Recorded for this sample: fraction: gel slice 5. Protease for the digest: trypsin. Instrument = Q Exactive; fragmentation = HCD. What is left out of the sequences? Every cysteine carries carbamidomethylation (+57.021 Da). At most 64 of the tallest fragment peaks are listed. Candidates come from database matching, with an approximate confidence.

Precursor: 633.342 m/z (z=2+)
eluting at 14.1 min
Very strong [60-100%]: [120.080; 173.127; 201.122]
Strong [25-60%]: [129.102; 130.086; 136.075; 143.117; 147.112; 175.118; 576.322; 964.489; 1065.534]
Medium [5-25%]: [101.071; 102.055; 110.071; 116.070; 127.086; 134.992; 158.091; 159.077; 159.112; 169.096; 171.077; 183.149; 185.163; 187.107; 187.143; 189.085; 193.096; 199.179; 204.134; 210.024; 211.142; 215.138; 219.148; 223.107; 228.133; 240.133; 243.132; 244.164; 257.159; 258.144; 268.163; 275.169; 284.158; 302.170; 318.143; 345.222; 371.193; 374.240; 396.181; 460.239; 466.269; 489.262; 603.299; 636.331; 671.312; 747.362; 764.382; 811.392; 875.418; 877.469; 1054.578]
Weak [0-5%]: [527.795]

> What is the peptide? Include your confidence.
SLTSLQFDVQK
Probability correct: 0.99

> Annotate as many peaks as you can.
101.07 (Q immonium), 120.08 (F immonium), 129.10 (y1-H2O), 130.09 (y1-NH3), 147.11 (y1), 171.08 (internal TS-H2O), 173.13 (a2), 187.14 (internal LT-CO), 189.09 (internal TS), 201.12 (b2), 215.14 (internal LT), 228.13 (internal VQ), 257.16 (y2-H2O), 258.14 (y2-NH3), 275.17 (y2), 284.16 (b3-H2O), 302.17 (b3), 371.19 (b4-H2O), 374.24 (y3), 489.26 (y4), 636.33 (y5), 747.36 (y6-NH3), 764.38 (y6), 875.42 (b8-NH3), 877.47 (y7)

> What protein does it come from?
Poly [ADP-ribose] polymerase (adprt1B, Q54X55, Dictyostelium discoideum), residues 456 to 466; the same sequence is also encoded elsewhere (other genes: 1).

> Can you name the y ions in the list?
y1, y2, y3, y4, y5, y6 and y7.

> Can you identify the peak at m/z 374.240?
m/z 374.240: y3, the last 3 residues (VQK), charge 1+.

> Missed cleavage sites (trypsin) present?
Zero missed sites.